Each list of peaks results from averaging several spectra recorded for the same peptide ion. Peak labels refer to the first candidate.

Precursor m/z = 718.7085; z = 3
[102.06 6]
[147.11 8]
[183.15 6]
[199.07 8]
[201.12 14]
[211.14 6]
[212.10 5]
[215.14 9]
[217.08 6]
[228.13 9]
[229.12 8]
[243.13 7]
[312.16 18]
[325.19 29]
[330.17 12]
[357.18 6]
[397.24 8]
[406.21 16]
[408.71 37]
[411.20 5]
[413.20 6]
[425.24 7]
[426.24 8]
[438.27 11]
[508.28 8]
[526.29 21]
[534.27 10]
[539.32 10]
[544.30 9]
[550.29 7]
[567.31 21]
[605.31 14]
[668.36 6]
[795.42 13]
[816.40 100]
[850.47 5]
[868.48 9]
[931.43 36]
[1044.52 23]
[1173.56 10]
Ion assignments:
y1	147.11
y3	406.21
y4	534.27
y5	605.31
y7	816.40
y7 2+	408.71
y8	931.43
y9	1044.52
y10	1173.56
b2	217.08
b3	330.17
b5	544.30
b8	868.48
b2-H2O	199.07
b3-H2O	312.16
b4-H2O	425.24
b5-H2O	526.29
b8-H2O	850.47
a1	102.06
PL-CO internal	183.15
SL internal	201.12
PL internal	211.14
PN internal	212.10
LT internal	215.14
LN internal	228.13
ID internal	229.12
LE internal	243.13
PLN internal	325.19
NLE internal	357.18
PNAQ internal	411.20
TPLN internal	426.24
PLNL internal	438.27
PLNLE internal	567.31
Potential peptides:
1) ESLLTPLNLEIDPNAQC[Carbamidomethyl]VK - very high, 99%
Modifications: carbamidomethylation on C17
Chemical formula: C93H156N24O32S
Calculated mass: 2153.1038 Da
Share of listed intensity explained: 90%
Bond coverage: 12 of 18

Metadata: This sample is of Homo sapiens origin. Fragmentation mode: HCD.